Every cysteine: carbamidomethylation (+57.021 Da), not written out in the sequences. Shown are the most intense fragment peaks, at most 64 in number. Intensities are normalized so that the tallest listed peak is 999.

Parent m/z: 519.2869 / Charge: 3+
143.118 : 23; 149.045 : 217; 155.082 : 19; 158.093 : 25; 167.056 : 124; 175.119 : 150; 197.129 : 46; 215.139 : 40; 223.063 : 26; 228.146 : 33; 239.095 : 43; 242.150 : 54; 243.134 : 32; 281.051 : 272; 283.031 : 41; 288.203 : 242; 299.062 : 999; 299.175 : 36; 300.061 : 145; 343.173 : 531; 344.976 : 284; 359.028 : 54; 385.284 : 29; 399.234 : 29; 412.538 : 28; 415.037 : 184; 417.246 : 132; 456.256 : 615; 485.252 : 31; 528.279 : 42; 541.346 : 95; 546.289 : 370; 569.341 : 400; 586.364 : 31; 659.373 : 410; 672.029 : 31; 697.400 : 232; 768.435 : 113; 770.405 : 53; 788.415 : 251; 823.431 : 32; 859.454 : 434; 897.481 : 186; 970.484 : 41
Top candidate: RAN[+0.9840]LLQAEIEELR, firm, 99%
Modified residues: deamidation on N3; Precursor error: +1.5 ppm; Matched intensity: 63%; Bond coverage: 11 of 12
Interpreted peaks: b4 = 456.256; b3 = 343.173; y7 = 859.454; y5 = 659.373; b5 = 569.341; y4 = 546.289; y6 = 788.415; y2 = 288.203; b6 = 697.400; b8 = 897.481; y1 = 175.119; y3 = 417.246; b7 = 768.435; a5 = 541.346; int LQ = 242.150; y6-H2O = 770.405; y4-H2O = 528.279; y8-NH3 = 970.484; int EI-CO = 215.139; b2 = 228.146; int EI = 243.134; y8-H2O++ = 485.252; y3-H2O = 399.234; y1-NH3 = 158.093

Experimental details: Taxon: Mus musculus. Conditions of this sample: material: soleus muscle fiber sarcoplasm, laser-microdissected; extract: tryptic digest. The digest was prepared with trypsin. Acquired on Q Exactive.